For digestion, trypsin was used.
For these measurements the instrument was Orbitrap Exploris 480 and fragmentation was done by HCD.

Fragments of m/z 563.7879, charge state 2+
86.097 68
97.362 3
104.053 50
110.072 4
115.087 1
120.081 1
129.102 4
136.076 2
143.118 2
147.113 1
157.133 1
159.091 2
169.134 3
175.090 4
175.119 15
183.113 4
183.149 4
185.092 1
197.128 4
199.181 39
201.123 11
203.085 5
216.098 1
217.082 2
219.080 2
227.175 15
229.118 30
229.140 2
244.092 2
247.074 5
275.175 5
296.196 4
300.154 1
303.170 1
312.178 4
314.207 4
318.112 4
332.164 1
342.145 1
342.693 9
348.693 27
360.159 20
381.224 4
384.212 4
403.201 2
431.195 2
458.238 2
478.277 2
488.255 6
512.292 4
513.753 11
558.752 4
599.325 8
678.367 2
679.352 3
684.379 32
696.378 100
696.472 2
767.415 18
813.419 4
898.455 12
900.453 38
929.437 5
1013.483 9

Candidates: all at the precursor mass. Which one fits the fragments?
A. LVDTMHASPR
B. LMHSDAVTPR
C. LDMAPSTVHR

LDMAPSTVHR, candidate C. Compare the matched b and y ions: 2 for A, 2 for B and 13 for C.

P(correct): 99%
Assigned peaks: 86.097 = imm. L/I | 104.053 = imm. M | 110.072 = imm. H | 175.090 = internal MA-CO | 175.119 = y1 | 185.092 = internal PS | 201.123 = a2 | 203.085 = internal MA | 219.080 = internal DM-CO | 229.118 = b2 | 247.074 = internal DM | 312.178 = y2 | 318.112 = internal DMA | 332.164 = a3 | 342.145 = b3-H2O | 348.693 = y6^2 | 360.159 = b3 | 384.212 = y7^2 | 403.201 = a4 | 431.195 = b4 | 512.292 = y4 | 599.325 = y5 | 678.367 = y6-H2O | 679.352 = y6-NH3 | 696.378 = y6 | 767.415 = y7 | 898.455 = y8 | 1013.483 = y9
Probably co-isolated: IISEPVGGAQR (2+), giving 227.175 = b2 | 314.207 = b3 | 488.255 = y5 | 684.379 = y7 | 813.419 = y8 | 900.453 = y9